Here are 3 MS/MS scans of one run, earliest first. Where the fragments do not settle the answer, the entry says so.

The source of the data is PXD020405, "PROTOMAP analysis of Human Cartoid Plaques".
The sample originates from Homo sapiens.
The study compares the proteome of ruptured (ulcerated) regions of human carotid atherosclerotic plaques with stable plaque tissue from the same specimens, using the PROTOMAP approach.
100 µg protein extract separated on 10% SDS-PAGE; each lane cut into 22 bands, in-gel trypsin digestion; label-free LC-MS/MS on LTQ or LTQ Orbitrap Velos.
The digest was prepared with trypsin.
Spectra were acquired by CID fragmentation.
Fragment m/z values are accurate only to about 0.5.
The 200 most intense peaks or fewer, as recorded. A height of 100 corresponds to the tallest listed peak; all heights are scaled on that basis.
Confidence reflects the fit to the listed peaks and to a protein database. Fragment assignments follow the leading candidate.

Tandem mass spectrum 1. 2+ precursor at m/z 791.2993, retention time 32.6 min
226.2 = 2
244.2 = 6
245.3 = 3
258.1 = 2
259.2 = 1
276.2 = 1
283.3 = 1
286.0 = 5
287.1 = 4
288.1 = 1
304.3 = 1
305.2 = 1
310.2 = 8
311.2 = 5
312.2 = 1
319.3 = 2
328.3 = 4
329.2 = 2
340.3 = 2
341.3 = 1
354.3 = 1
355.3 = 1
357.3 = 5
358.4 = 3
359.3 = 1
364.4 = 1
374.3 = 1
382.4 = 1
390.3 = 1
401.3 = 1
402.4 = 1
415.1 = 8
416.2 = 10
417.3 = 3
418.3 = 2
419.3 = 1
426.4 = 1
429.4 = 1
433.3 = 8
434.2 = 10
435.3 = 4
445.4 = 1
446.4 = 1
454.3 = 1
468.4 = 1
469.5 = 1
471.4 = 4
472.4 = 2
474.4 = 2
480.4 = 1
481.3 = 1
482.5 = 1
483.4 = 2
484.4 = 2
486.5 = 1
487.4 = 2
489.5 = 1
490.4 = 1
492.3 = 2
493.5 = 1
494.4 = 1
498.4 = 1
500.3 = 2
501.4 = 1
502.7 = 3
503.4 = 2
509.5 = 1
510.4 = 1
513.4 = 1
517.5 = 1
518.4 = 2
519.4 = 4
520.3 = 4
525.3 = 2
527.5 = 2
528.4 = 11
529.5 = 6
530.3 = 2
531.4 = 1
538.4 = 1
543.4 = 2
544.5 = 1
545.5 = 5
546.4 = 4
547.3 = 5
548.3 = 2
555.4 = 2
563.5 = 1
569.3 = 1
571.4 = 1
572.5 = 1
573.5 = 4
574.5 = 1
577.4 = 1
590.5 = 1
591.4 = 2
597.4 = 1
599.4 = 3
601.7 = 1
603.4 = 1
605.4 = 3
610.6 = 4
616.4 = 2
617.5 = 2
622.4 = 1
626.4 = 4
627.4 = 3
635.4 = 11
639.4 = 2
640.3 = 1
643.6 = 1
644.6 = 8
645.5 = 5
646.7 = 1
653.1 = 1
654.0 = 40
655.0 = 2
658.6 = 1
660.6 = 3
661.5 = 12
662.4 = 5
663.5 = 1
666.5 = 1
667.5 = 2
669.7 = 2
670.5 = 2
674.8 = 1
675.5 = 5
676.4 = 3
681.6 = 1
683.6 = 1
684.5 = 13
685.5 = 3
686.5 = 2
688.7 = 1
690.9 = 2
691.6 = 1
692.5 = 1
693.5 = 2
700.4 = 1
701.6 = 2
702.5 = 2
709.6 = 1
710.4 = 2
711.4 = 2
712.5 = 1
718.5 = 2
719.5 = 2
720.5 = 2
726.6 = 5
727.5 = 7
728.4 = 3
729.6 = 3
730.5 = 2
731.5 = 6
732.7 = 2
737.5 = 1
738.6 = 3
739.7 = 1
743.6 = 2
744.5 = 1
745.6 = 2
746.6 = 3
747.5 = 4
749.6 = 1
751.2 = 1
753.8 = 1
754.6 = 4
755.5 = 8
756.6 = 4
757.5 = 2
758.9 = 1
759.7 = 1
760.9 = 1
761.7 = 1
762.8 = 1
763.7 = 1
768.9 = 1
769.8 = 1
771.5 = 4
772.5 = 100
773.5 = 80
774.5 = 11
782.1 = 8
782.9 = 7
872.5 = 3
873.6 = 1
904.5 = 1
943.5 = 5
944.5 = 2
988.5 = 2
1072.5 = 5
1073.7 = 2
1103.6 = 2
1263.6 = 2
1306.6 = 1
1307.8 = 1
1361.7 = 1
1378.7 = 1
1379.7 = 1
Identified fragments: y_4 434.2; y_7 872.5; y_8 943.5; y_9 1072.5; y_11²⁺ 654.0; y_4-H2O 416.2; y_11-H2O²⁺ 644.6; b_2-H2O 258.1; y_4-H2O isotope 417.3; y_4 isotope 435.3; y_7 isotope 873.6; y_8 isotope 944.5; y_9 isotope 1073.7
Best hit: C(+57.02)DPHEATC(+71.04)YDDGK - 0.70; other - 0.30

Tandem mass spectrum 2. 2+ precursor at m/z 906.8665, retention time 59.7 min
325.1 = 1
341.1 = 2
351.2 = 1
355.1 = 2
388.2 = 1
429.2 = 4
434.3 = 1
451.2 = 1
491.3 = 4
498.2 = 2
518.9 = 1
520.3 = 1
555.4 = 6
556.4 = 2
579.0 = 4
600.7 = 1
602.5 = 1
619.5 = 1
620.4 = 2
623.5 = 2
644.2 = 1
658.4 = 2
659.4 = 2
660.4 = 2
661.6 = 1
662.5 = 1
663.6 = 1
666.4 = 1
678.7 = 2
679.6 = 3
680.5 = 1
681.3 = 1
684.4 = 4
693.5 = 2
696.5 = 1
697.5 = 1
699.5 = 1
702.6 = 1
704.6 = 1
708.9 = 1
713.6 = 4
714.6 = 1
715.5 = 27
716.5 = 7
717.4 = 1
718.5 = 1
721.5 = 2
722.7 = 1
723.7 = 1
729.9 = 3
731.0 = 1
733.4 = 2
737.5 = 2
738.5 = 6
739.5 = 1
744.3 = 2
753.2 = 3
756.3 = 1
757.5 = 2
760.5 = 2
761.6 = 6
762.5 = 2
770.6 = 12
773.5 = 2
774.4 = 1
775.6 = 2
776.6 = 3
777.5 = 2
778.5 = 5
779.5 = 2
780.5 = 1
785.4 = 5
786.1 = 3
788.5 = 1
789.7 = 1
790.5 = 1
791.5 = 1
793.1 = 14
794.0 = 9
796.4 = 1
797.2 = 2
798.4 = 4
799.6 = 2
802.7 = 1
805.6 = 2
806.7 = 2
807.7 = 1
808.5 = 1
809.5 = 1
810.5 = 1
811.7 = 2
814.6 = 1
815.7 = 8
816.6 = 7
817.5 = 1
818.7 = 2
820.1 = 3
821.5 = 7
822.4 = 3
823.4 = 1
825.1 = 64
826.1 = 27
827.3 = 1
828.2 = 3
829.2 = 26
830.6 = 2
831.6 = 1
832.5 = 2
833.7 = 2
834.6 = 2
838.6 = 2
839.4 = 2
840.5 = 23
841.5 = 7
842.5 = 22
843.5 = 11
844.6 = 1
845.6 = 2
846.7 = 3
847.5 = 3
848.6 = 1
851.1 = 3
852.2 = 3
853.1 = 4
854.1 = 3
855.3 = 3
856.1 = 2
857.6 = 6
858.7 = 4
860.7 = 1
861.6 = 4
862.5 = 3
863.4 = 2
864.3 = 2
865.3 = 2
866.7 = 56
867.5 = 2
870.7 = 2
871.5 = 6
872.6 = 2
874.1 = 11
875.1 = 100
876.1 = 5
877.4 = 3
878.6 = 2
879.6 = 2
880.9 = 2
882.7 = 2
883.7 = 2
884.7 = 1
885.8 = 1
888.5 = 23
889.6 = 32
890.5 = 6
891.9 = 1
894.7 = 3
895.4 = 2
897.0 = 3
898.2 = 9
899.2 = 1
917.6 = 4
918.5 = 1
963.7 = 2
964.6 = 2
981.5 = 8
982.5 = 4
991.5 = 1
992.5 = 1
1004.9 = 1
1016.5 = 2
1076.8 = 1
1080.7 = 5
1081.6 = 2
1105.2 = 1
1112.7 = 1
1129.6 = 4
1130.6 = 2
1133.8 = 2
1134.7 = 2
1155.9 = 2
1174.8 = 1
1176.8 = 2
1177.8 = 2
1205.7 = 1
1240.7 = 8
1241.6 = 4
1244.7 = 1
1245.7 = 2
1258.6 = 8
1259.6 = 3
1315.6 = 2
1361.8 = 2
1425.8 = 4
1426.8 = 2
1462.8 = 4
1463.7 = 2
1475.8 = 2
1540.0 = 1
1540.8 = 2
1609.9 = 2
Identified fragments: y_6 684.4; y_7 821.5; y_8 981.5; y_9 1080.7; y_10 1240.7; y_12 1425.8; y_13²⁺ 770.6; b_7 832.5; b_9 1129.6; b_10 1258.6; b_11 1315.6; b_12 1462.8; b_6-H2O 715.5; b_14-H2O²⁺ 825.1; prec-H2O²⁺ 898.2; y_7 isotope 822.4; y_8 isotope 982.5; y_9 isotope 1081.6; b_9 isotope 1130.6; b_10 isotope 1259.6; y_12 isotope 1426.8; b_12 isotope 1463.7
Best hit: C(+71.04)VNGQC(+57.02)VC(+57.02)HEGFM(+15.99)GK - 0.70; other - 0.30

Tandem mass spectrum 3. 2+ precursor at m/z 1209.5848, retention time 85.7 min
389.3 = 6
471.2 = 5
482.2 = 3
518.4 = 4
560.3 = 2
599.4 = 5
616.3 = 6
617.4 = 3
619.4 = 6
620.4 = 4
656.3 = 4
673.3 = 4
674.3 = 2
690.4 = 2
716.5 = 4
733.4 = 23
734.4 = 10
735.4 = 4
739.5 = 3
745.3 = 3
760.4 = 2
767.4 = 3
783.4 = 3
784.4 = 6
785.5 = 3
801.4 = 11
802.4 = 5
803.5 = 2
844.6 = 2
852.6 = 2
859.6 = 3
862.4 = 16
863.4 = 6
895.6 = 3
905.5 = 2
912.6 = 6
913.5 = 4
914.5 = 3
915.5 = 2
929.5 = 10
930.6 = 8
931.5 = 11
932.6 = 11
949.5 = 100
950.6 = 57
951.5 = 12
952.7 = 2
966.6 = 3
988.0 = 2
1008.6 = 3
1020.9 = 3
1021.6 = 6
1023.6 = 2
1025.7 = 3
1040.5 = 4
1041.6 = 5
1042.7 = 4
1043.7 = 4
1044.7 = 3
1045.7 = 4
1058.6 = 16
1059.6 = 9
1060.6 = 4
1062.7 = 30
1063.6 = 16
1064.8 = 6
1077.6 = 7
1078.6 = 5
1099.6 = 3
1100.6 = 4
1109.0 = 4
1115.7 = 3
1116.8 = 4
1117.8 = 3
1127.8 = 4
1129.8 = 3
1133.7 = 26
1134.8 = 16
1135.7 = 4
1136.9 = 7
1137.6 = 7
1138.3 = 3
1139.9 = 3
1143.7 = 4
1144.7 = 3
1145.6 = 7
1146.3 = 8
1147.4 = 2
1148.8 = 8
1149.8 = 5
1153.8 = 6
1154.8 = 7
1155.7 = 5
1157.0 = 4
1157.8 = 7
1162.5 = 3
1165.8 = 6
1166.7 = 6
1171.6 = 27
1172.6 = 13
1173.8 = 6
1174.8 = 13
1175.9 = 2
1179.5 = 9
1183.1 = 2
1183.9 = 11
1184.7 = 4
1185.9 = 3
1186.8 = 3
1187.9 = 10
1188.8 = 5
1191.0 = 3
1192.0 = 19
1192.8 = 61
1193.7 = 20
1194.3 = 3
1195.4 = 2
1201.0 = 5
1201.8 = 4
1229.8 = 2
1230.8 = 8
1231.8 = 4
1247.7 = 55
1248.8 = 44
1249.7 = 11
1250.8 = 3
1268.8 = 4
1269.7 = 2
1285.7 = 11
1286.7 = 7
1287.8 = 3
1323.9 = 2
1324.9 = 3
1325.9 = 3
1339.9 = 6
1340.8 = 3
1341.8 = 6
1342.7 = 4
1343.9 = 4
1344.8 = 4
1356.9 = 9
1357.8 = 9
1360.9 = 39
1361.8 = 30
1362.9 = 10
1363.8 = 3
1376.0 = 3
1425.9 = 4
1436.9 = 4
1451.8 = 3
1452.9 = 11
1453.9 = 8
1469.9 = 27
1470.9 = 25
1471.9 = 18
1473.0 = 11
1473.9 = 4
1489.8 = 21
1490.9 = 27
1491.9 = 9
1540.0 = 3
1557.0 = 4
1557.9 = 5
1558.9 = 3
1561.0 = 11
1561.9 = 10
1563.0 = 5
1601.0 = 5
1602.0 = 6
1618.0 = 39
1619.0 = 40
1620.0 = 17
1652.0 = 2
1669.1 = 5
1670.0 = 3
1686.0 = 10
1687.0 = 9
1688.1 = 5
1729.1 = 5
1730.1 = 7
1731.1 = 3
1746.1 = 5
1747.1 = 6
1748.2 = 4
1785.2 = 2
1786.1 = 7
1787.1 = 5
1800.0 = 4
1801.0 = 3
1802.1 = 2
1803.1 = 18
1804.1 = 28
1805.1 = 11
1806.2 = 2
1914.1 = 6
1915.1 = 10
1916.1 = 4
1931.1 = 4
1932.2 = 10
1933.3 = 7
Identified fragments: y_3 389.3; y_4 518.4; y_5 619.4; y_6 733.4; y_7 862.4; y_8 949.5; y_9 1062.7; y_10 1133.7; y_11 1247.7; y_12 1360.9; y_13 1489.8; y_14 1561.0; y_15 1618.0; y_17 1803.1; y_18 1931.1; b_5 616.3; b_6 673.3; b_7 801.4; b_9 929.5; b_10 1058.6; b_11 1171.6; b_12 1285.7; b_13 1356.9; b_14 1469.9; b_16 1686.0; b_17 1800.0; y_6-NH3 716.5; y_8-H2O 931.5; y_8-NH3 932.6; y_10-H2O 1115.7; y_11-H2O 1229.8; y_11-NH3 1230.8; b_4-NH3 471.2; b_5-NH3 599.4; b_6-NH3 656.3; b_7-H2O 783.4; b_7-NH3 784.4; b_9-NH3 912.6; b_10-H2O 1040.5; b_10-NH3 1041.6; b_12-NH3 1268.8; b_14-H2O 1451.8; b_5 isotope 617.4; y_6 isotope 734.4; b_7-NH3 isotope 785.5; b_7 isotope 802.4; y_7 isotope 863.4; b_9-NH3 isotope 913.5; y_8 isotope 950.6; b_10-NH3 isotope 1042.7; b_10 isotope 1059.6; y_9 isotope 1063.6; y_10 isotope 1134.8; b_11 isotope 1172.6; y_11-NH3 isotope 1231.8; y_11 isotope 1248.8; b_12-NH3 isotope 1269.7; b_12 isotope 1286.7; b_13 isotope 1357.8; y_12 isotope 1361.8; b_14 isotope 1470.9; y_14 isotope 1561.9; y_15 isotope 1619.0; b_16 isotope 1687.0; b_17 isotope 1801.0
Best hit: K(+14.02)GC(+57.02)QQGQGAEINAISENTETLR - 0.80; other - 0.20